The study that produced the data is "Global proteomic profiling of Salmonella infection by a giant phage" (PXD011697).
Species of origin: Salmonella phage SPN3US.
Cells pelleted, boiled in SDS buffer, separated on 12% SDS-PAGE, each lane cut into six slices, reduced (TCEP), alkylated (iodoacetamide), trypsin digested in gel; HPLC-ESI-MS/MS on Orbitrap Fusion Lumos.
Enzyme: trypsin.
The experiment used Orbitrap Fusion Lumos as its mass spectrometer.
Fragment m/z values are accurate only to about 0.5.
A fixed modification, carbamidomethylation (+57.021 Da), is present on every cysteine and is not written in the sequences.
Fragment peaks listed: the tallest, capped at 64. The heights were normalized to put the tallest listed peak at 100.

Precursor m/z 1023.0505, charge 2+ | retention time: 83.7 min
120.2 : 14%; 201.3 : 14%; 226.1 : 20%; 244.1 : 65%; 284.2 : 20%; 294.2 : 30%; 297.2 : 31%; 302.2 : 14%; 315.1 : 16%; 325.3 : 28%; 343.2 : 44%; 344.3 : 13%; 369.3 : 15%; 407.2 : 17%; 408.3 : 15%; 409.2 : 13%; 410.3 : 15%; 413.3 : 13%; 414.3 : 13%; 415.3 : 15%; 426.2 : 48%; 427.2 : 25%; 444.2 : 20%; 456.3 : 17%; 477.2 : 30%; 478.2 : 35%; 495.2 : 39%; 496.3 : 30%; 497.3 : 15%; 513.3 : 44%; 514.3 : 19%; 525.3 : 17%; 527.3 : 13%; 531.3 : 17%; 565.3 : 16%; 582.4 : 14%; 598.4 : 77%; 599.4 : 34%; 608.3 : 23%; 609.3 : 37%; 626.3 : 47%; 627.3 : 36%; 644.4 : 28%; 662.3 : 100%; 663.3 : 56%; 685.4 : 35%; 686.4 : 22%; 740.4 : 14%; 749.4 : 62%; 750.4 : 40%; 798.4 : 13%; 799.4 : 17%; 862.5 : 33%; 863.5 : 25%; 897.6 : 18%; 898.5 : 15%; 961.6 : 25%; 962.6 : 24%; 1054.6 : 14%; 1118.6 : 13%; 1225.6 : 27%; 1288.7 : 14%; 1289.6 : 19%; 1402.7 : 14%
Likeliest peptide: ENVTSIIGNGVVLSPSALM[Oxidation]K
Match confidence: very high
Next best: -
PTMs: oxidation on M19
Chemical formula: C88H153N23O30S
Calculated monoisotopic mass: 2044.0874 Da
Matched intensity: 48%
Backbone bonds with an ion: 14 of 19
Precursor neutral mass: 2044.086 Da
What each peak is: 226.1 (b2-H2O), 244.1 (b2), 294.2 (y2), 315.1 (a3), 325.3 (b3-H2O), 343.2 (b3), 407.2 (y3), 426.2 (b4-H2O), 444.2 (b4), 478.2 (y4), 513.3 (b5-H2O), 531.3 (b5), 565.3 (y5), 626.3 (b6-H2O), 644.4 (b6), 662.3 (y6), 663.3 (y6 isotope), 740.4 (b7-NH3), 749.4 (y7), 750.4 (y7 isotope), 862.5 (y8), 961.6 (y9), 1288.7 (y13)